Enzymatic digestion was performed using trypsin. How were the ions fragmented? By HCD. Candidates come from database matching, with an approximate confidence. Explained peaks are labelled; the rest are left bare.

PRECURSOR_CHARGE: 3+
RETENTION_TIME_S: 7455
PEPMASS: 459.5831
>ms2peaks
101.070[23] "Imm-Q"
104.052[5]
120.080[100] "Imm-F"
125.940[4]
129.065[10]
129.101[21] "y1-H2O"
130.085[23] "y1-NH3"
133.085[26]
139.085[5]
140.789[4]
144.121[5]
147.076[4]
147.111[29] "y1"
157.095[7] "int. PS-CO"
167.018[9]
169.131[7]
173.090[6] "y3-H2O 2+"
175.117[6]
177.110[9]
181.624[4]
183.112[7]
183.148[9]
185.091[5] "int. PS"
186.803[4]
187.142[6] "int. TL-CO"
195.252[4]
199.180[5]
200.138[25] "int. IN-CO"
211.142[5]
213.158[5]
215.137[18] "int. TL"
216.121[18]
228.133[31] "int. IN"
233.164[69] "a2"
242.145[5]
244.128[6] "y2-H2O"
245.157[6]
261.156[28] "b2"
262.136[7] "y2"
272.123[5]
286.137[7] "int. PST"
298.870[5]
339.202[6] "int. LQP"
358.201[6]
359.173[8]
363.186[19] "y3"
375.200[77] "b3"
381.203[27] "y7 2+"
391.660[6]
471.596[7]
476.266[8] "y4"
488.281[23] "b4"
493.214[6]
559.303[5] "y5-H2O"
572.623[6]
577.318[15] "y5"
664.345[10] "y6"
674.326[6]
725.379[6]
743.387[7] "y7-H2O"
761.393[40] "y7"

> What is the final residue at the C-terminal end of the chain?
K = lysine.

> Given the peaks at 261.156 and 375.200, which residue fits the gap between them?
The gap is 114.044, which matches asparagine (N), residue mass 114.043.

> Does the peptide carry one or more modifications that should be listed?
Negative.

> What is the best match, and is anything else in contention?
  FINLQPSTLTDK | 99%

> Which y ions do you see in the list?
y1, y2, y3, y4, y5, y6 and y7.

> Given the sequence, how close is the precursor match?
The error is -5.3 ppm, given a calculated m/z of 459.5855.

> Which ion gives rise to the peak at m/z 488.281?
Ion: b4. m/z: 488.281. Corresponds to the first 4 residues (FINL), charge 1+.

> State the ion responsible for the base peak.
m/z 120.080 represents Imm-F, namely the immonium ion of phenylalanine.